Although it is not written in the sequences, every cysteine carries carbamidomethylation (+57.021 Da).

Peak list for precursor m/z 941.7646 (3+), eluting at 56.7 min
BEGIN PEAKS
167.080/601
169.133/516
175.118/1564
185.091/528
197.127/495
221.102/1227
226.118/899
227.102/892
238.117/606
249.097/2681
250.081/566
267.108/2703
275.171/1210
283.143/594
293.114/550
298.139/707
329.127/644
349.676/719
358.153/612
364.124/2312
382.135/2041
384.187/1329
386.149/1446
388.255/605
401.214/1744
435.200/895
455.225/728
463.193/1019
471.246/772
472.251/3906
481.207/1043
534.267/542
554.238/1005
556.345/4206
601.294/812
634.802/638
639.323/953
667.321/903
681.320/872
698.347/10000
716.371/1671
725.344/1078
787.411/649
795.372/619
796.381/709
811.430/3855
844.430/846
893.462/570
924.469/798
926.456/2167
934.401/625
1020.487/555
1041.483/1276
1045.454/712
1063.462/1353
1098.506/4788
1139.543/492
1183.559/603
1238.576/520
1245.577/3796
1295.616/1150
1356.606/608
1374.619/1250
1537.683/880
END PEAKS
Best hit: EHDVKKEDGTFYEFGDDIPEAPER (99%)
Theoretical neutral mass: 2822.2671 Da
Precursor mass error: +1.7 ppm
Bond coverage: 16 of 23
Identified fragments:
* 175.118 = y1
* 401.214 = y3
* 472.251 = y4
* 601.294 = y5
* 698.347 = y6
* 349.676 = y6++
* 811.430 = y7
* 926.456 = y8
* 1041.483 = y9
* 1098.506 = y10
* 1245.577 = y11
* 1374.619 = y12
* 1537.683 = y13
* 267.108 = b2
* 382.135 = b3
* 481.207 = b4
* 1139.543 = b10
* 725.344 = b12++
* 1063.462 = b18++
* 384.187 = y3-NH3
* 455.225 = y4-NH3
* 681.320 = y6-NH3
* 1356.606 = y12-H2O
* 249.097 = b2-H2O
* 364.124 = b3-H2O
* 463.193 = b4-H2O
* 634.802 = b11-H2O++
* 227.102 = int PE
* 293.114 = int YE
* 298.139 = int PEA

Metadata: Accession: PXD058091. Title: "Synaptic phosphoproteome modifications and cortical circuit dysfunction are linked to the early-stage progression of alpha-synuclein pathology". This sample is of Mus musculus origin. Experimental condition: strain: C57; material: sensorimotor cortex homogenate; treatment: alpha-synuclein preformed fibrils; time: 3 months post-injection; extract: phosphopeptide enrichment (PolyMAC). Proteins were digested with trypsin. Tandem mass spectra were obtained on Orbitrap Fusion Lumos by means of HCD fragmentation.